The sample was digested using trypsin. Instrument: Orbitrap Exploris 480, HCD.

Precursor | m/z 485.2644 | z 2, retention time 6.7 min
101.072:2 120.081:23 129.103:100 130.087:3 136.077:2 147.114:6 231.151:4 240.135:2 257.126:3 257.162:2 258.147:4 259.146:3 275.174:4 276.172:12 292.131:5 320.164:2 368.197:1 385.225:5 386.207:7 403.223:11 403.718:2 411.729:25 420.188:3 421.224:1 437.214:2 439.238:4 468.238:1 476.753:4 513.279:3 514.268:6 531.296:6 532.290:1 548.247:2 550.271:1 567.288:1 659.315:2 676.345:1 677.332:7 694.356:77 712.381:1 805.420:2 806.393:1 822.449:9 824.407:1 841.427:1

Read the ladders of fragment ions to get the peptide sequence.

Precursor: m/z 485.2644; charge: 2+; neutral mass: 968.514 Da.

y ladder, read from the C-terminal end, beginning with water plus a proton (19.018):
y1 147.114: +128.096 = K
y2 275.174: +128.060 = Q
y4 531.296: +256.122 = possibly Q + Q
y5 694.356: +163.060 = Y
y6 822.449: +128.093 = K
Interval from the last y ion to the full peptide (MH+): 147.07 = F

b series, read from the N-terminus, starting from a proton (1.007):
b2 276.172: +275.165 = a gap, perhaps F + K
b3 439.238: +163.066 = Y
b4 567.288: +128.050 = Q
What remains between the final b ion and the whole peptide (MH+, less water)? 384.22 = a gap of unknown composition

From b 567.288, y 275.174 and the neutral mass: 128.07 = Q

The match is FKYQQQK (calculated mass 968.508 Da).

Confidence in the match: 99%
Labelled peaks: 147.114 is y1, 275.174 is y2, 531.296 is y4, 694.356 is y5, 822.449 is y6, 411.729 is y6²⁺, 276.172 is b2, 439.238 is b3, 567.288 is b4, 129.103 is y1-H2O, 130.087 is y1-NH3, 257.162 is y2-H2O, 258.147 is y2-NH3, 385.225 is y3-H2O, 386.207 is y3-NH3, 513.279 is y4-H2O, 514.268 is y4-NH3, 805.420 is y6-NH3, 403.223 is y6-NH3²⁺, 259.146 is b2-NH3, 421.224 is b3-H2O, 550.271 is b4-NH3, 677.332 is b5-H2O, 806.393 is b6-NH3, 476.753 is precursor-NH3²⁺, 257.126 is internal QQ, 292.131 is internal YQ, 420.188 is internal YQQ, 548.247 is internal YQQQ, 101.072 is imm(Q), 120.081 is imm(F), 136.077 is imm(Y)